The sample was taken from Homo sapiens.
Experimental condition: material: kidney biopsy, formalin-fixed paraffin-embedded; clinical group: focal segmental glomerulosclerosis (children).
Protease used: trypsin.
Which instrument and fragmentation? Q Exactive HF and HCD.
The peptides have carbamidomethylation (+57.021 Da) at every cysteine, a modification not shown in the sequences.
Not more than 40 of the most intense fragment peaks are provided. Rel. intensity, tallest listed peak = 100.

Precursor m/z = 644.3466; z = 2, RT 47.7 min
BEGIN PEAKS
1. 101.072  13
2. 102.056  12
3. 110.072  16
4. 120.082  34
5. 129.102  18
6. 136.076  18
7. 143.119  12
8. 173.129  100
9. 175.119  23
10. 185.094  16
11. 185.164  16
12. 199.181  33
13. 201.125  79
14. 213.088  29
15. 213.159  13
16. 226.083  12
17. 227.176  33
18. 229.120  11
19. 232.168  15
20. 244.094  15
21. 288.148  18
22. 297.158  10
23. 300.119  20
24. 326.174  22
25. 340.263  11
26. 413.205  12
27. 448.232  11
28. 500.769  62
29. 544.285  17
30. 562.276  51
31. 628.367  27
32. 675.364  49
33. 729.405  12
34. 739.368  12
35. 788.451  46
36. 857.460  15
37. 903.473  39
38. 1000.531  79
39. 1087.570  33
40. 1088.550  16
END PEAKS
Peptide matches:
#1 SLSPDLLNCLR - 99%
PTMs: only the fixed ones; Theoretical neutral mass: 1286.6653 Da; Precursor mass error: +10.4 ppm; Matched intensity: 71%; Backbone bonds with an ion: 8 of 10; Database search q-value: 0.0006; From protein: Low-density lipoprotein receptor-related protein 2 (LRP2, P98164); Position in protein: 1732-1742; Taxon: Homo sapiens; Observed mass: 1286.679 Da; Peptide ends: one end was not made by the enzyme; Order not fixed by the main ion series: S1-L2, C9-L10
Fragment annotation: 173.129 -> a2, 175.119 -> y1, 185.094 -> int(SP), 199.181 -> int(LL-CO), 201.125 -> b2, 213.088 -> int(PD), 227.176 -> int(LL), 229.120 -> int(DL), 300.119 -> int(SPD), 326.174 -> int(PDL), 413.205 -> int(LSPD), 448.232 -> y3, 500.769 -> y8 2+, 544.285 -> y9 2+, 562.276 -> y4, 675.364 -> y5, 788.451 -> y6, 903.473 -> y7, 1000.531 -> y8, 1087.570 -> y9